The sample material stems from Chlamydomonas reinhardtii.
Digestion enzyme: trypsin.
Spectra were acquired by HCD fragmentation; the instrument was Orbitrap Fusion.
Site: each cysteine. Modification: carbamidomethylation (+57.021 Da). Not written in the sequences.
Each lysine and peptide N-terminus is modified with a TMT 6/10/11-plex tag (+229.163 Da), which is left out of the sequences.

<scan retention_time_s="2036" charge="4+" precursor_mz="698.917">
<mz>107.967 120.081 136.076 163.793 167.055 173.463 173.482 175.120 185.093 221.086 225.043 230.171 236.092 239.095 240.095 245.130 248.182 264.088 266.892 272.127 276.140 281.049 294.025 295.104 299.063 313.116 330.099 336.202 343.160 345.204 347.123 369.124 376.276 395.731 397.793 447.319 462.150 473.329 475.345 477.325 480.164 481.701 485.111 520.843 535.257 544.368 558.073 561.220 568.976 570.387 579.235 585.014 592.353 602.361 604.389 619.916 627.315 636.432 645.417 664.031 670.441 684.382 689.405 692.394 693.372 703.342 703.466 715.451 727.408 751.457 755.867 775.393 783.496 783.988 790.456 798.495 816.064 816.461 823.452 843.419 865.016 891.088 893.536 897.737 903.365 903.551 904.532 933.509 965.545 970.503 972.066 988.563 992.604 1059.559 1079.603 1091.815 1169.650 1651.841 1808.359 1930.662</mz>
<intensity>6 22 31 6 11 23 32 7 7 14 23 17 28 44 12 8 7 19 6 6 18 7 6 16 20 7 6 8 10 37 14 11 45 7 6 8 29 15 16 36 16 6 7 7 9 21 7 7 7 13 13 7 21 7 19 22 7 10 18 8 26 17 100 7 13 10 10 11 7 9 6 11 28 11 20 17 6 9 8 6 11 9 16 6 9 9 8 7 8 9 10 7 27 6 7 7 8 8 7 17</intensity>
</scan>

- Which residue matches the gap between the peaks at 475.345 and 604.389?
  Observed 129.044, residue mass 129.043, matched to glutamate (E).

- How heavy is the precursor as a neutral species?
  The neutral mass is 2791.639 Da, from (m/z − 1.00728) × 4.

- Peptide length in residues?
  19 residues.

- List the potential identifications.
  KVPGSLVVTPEYVDFVEVK (0.99)

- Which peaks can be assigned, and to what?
  y_1+ 376.276; imm. Y 136.076; b_11++ 783.496; b_9++ 670.441; b_8++ 619.916; imm. F 120.081; y_3+ 604.389; whole tag 230.171; y_2+ 475.345; b_7++ 570.387; b_12++ 865.016; y_4+ 703.466; b_14++ 972.066; y_6+ 965.545; b_6++ 520.843; y_14++ 933.509

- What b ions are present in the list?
  b6, b7, b8, b9, b11, b12 and b14.

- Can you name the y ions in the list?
  y1, y2, y3, y4, y6 and y14.

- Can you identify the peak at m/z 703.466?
  That peak, m/z 703.466, is y_4+: the last 4 residues (VEVK), charge 1+.

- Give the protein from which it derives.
  Oxidation resistance protein 1 (CHLRE_10g439550v5, A0A2K3DAE8), residues 126 to 144.